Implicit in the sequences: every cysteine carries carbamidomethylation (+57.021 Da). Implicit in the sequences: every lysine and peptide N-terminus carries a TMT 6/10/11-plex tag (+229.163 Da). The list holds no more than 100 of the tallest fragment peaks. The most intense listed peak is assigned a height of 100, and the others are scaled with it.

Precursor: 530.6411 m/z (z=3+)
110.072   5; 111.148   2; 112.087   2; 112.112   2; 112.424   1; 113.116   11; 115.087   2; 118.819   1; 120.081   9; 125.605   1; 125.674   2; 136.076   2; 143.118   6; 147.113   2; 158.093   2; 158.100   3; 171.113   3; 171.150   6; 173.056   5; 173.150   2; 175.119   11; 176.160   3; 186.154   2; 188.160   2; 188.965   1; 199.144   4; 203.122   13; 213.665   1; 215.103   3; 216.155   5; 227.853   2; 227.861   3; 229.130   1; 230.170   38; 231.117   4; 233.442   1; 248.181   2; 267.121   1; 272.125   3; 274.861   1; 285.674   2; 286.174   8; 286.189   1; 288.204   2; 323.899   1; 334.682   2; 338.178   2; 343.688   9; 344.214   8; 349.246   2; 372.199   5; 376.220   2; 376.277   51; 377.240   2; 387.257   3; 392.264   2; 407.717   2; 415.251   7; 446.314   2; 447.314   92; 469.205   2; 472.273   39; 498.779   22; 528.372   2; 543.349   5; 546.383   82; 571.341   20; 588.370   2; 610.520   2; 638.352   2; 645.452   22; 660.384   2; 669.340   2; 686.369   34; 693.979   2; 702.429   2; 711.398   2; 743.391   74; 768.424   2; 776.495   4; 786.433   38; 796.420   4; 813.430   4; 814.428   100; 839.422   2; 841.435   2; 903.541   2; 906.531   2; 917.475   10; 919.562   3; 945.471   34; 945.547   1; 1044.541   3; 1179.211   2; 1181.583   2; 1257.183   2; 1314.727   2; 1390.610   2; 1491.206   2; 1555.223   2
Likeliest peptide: NAGVDGAMVVAK
Match probability: 0.99
Molecular formula: C63[13C]8H122N16[15N]2O20S; Calculated monoisotopic mass: 1588.9013 Da; Precursor error: +0.1 ppm; Matched intensity: 78%; Cleavages seen: 11 of 11; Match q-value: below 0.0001; Precursor neutral mass: 1588.901 Da; Stretches of unproven order: none
Peaks accounted for: {"y1 +K": 376.277, "y2 +A": 447.314, "y3 +V": 546.383, "y4 +V": 645.452, "y5 +M": 776.495, "b1 +N": 344.214, "b2 +A": 415.251, "b3 +G": 472.273, "b4 +V": 571.341, "b5 +D": 686.369, "b6 +G": 743.391, "b7 +A": 814.428, "b8 +M": 945.471, "b9 +V": 1044.541, "y3-H2O": 528.372, "b5-NH3": 669.340, "b7-H2O": 796.420, "a2": 387.257, "a4": 543.349, "a7": 786.433, "a8": 917.475, "internal-VA-CO": 143.118, "internal-VA": 171.113, "internal-VV-CO": 171.150, "internal-DG": 173.056, "internal-VV": 199.144, "internal-MV-CO": 203.122, "internal-VD": 215.103, "internal-MV": 231.117, "internal-GVD": 272.125, "intact tag": 230.170}

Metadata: Sample origin: Drosophila melanogaster. iPOND (isolation of proteins on nascent DNA) coupled to TMT quantitative proteomics was used to identify replication fork-associated proteins in post-MZT Drosophila embryos and cultured S2 cells. EdU pulse-labelled samples were compared with thymidine chase controls across biological replicates multiplexed in one TMT experiment per system. Sample details: extract: iPOND streptavidin pull-down of EdU-labelled nascent chromatin; multiplexed conditions: EdU pulse and thymidine chase replicates. Proteins were proteolysed with trypsin. The fragmentation method was HCD.